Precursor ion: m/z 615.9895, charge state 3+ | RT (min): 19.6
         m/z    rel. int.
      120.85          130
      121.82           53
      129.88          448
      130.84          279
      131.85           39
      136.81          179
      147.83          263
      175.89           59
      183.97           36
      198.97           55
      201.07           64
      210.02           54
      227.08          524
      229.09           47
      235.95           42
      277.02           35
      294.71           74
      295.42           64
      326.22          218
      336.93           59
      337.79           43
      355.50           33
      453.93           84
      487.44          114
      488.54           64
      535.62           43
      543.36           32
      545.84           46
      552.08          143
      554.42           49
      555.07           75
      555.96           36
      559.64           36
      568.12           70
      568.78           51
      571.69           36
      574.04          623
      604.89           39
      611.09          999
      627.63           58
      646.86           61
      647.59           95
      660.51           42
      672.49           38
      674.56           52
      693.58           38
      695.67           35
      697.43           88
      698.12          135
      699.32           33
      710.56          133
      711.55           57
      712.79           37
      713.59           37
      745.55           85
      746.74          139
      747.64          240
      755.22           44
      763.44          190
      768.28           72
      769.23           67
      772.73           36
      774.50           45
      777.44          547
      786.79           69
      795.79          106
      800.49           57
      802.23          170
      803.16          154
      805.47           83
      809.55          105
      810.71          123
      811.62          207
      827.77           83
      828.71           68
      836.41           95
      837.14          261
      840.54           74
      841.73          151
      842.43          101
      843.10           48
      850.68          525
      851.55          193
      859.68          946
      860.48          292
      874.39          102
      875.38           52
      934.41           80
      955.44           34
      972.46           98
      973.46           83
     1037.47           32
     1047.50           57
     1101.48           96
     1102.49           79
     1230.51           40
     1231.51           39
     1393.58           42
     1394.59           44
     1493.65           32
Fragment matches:
ion	m/z
y2²⁺	147.83
b4²⁺	227.08
a3	326.22
y4	554.42
b9²⁺	568.78
b10²⁺	646.86
y10²⁺	697.43
y5	710.56
y5 iso1	711.55
b6	745.55
y11²⁺	746.74
y6	809.55
y12²⁺	810.71
b13²⁺	850.68
y13²⁺	859.68
b7	874.39
b7 iso1	875.38
y7	972.46
b8	1037.47
y8	1101.48
y8 iso1	1102.49
y9	1230.51
y9 iso1	1231.51
y10	1393.58
y10 iso1	1394.59
Interpretation: KPQVYEEYVRPYFK, 0.99
Mods: none
Formula: C89H128N20O23
Monoisotopic mass: 1844.9461 Da
Precursor error: +0.3 ppm
Share of listed intensity explained: 32%
Bonds covered: 12 of 13
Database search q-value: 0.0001
Protein match: Uncharacterized protein, isoform D (Dmel\CG31974, M9PDQ9)
Position in protein: 184-197
Organism: Drosophila melanogaster
Neutral mass: 1844.947 Da
Order taken from the database: P11-Y12

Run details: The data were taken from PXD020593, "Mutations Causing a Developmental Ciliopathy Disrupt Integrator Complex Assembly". The study's record names Drosophila melanogaster and Homo sapiens. Recorded for this sample: strain: S2. Peptides were produced with trypsin as the protease. Run on Orbitrap Fusion. Low-resolution MS/MS; allow 0.5 m/z on fragment masses.